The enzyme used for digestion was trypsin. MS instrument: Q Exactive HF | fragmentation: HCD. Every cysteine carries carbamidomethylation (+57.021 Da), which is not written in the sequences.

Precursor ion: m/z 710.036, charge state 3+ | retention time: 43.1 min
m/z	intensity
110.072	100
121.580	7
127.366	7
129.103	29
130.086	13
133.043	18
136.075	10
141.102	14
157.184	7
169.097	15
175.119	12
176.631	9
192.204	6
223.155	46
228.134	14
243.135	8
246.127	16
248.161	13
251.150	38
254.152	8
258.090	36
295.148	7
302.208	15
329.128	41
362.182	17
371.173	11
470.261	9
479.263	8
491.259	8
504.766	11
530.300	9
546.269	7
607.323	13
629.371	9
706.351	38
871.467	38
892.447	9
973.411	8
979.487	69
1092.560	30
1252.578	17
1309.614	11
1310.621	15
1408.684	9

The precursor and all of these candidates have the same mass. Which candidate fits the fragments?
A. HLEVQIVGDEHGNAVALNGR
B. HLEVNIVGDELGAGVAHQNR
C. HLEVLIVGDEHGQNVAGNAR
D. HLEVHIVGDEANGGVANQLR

A
b and y ion matches: 10 for A, 3 for B, 3 for C and 4 for D.

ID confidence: 99%
Peak assignments: 110.072 = immonium H, 175.119 = y1, 223.155 = a2, 251.150 = b2, 362.182 = b3-H2O, 470.261 = int LEVQ, 479.263 = b4, 504.766 = y10^2, 530.300 = y5, 607.323 = b5, 629.371 = y6, 871.467 = y9, 1309.614 = y13, 1310.621 = y13 isotope, 1408.684 = y14